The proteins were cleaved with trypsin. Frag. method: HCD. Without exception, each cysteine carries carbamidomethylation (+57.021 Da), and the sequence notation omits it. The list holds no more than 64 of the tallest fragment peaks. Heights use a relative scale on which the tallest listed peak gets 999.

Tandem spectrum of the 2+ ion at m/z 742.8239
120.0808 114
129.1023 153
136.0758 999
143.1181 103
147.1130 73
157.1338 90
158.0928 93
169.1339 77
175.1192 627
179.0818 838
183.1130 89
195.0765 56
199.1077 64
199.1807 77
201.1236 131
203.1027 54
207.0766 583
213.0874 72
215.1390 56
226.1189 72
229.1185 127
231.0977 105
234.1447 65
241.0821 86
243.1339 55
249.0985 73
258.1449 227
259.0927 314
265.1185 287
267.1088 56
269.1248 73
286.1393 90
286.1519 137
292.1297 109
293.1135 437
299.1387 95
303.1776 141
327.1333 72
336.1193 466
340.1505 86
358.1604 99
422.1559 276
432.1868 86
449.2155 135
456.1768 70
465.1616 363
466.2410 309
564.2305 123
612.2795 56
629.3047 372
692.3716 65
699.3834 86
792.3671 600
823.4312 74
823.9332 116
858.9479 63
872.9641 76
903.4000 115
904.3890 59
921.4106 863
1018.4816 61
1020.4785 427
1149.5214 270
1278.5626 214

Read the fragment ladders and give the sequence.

A neutral mass of 1483.633 Da follows from the precursor at m/z 742.8239 with charge 2+.

Series: y; read from: C-terminus; start: water plus a proton (19.018):
y1 175.1192: +156.1014 = R
y2 303.1776: +128.0584 = Q
y3 466.2410: +163.0634 = Y
y4 629.3047: +163.0637 = Y
y5 792.3671: +163.0624 = Y
y6 921.4106: +129.0435 = E
y7 1020.4785: +99.0679 = V
y8 1149.5214: +129.0429 = E
y9 1278.5626: +129.0412 = E
MH+ exceeds the last y ion by 206.08, corresponding to Y with the terminal +43.01

With a proton (1.007) as the starting point, the b ladder from the N-terminus reads:
b1 207.0766: +206.0693 = Y with the terminal +43.01
b2 336.1193: +129.0427 = E
b3 465.1616: +129.0423 = E
b4 564.2305: +99.0689 = V

The peptide matched here is (carb)-YEEVEYYYQR; its mass is calculated as 1483.626 Da.

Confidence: almost certain, 99%
Peak assignments: 136.0758 [immonium Y] | 158.0928 [y1-NH3] | 175.1192 [y1] | 179.0818 [a1] | 201.1236 [internal-EV-CO] | 207.0766 [b1] | 229.1185 [internal-EV] | 231.0977 [internal-EE-CO] | 241.0821 [internal-EE-H2O] | 259.0927 [internal-EE] | 265.1185 [internal-EY-CO] | 286.1519 [y2-NH3] | 292.1297 [internal-YQ] | 293.1135 [internal-EY] | 299.1387 [internal-YY-CO] | 303.1776 [y2] | 327.1333 [internal-YY] | 336.1193 [b2] | 340.1505 [internal-EEV-H2O] | 358.1604 [internal-EEV] | 449.2155 [y3-NH3] | 456.1768 [internal-EYY] | 465.1616 [b3] | 466.2410 [y3] | 564.2305 [b4] | 612.2795 [y4-NH3] | 629.3047 [y4] | 792.3671 [y5] | 903.4000 [y6-H2O] | 904.3890 [y6-NH3] | 921.4106 [y6] | 1020.4785 [y7] | 1149.5214 [y8] | 1278.5626 [y9]